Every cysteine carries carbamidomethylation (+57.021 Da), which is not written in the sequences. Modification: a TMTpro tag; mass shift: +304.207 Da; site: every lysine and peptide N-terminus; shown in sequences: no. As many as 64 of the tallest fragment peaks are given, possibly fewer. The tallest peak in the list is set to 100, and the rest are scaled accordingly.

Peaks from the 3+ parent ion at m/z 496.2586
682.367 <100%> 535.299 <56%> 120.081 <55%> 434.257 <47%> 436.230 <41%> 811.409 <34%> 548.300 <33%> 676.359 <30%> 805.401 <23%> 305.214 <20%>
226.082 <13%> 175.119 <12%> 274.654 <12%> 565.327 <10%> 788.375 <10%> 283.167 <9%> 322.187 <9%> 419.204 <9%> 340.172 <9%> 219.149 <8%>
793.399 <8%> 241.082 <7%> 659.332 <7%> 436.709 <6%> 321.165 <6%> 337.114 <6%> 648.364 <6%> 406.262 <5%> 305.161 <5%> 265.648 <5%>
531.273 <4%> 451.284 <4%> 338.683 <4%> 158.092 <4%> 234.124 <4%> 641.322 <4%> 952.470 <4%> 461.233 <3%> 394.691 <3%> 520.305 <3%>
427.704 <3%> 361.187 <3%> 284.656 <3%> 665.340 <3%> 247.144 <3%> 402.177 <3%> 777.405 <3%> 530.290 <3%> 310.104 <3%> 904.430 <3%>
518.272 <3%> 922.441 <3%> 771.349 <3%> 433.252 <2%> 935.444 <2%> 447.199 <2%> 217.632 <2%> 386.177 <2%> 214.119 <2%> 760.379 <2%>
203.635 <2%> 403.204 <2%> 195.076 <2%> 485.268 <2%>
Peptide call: ENQEFVNFR
P(correct): 0.99
Monoisotopic mass: 1485.7537 Da; Mass error: +0.2 ppm; Backbone bonds with an ion: 8 of 8; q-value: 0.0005; Organism: Mus musculus
Fragment assignments: immonium F (120.08) | y1-NH3 (158.09) | y1 (175.12) | int VN (214.12) | int FV-CO (219.15) | int FV (247.14) | y2-NH3 (305.16) | intact tag (305.21) | y2 (322.19) | int FVN (361.19) | a1 (406.26) | y3-NH3 (419.20) | b1 (434.26) | y3 (436.23) | y7-H2O^2 (461.23) | y4-NH3 (518.27) | a2 (520.31) | b2-H2O (530.29) | b2-NH3 (531.27) | y4 (535.30) | b2 (548.30) | a3 (648.36) | b3-NH3 (659.33) | y5-NH3 (665.34) | b3 (676.36) | y5 (682.37) | a4 (777.41) | b4-NH3 (788.38) | y6-H2O (793.40) | b4 (805.40) | y6 (811.41) | y7-NH3 (922.44) | b5-NH3 (935.44) | b5 (952.47)

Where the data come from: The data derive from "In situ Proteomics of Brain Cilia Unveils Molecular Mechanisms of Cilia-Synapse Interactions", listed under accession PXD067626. This sample is of Mus musculus origin. The sample: extract: streptavidin-enriched biotinylated proteins; fraction: fraction 4. Peptides were produced with trypsin as the protease. The spectra were recorded with HCD fragmentation.